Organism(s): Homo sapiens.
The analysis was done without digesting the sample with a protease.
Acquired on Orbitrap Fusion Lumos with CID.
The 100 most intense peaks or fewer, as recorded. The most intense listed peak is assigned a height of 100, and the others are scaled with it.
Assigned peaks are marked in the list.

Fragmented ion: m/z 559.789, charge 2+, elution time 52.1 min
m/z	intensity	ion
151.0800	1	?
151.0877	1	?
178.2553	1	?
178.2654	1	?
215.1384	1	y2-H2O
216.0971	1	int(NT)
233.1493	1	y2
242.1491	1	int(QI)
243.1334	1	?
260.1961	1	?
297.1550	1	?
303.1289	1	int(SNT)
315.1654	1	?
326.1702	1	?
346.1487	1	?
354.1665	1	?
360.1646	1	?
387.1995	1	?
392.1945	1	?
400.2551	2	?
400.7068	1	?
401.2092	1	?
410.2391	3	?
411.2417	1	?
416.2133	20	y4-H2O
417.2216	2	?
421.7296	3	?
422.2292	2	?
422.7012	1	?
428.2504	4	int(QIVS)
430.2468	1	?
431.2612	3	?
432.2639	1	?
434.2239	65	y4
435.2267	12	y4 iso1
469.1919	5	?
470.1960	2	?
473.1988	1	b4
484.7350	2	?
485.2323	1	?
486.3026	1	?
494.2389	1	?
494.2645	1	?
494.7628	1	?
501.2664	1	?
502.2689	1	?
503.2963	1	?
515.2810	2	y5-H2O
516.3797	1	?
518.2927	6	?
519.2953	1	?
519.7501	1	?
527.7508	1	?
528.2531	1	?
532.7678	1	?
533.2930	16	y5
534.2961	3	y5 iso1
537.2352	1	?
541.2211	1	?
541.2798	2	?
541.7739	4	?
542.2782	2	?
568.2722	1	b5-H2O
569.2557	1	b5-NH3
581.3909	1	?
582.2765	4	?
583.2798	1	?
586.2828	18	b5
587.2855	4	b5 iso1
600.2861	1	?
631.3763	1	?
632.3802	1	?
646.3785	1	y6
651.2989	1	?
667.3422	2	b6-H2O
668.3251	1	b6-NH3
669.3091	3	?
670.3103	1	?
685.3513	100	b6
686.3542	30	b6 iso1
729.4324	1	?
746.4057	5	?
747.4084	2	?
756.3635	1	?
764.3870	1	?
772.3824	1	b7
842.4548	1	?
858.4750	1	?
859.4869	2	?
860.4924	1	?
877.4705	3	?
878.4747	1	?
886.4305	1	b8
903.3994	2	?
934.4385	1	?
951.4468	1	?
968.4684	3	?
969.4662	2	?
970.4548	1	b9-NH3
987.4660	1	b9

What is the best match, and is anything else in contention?
SEQQIVSNTL (99%)
Further peaks fit a co-eluting peptide: EEIDLSGNKL, charge 2, m/z 559.29; its peaks: y2 260.1961, y4 431.2612, y5 518.2927, b5 600.2861, y6 631.3763, y7 746.4057, y8 859.4869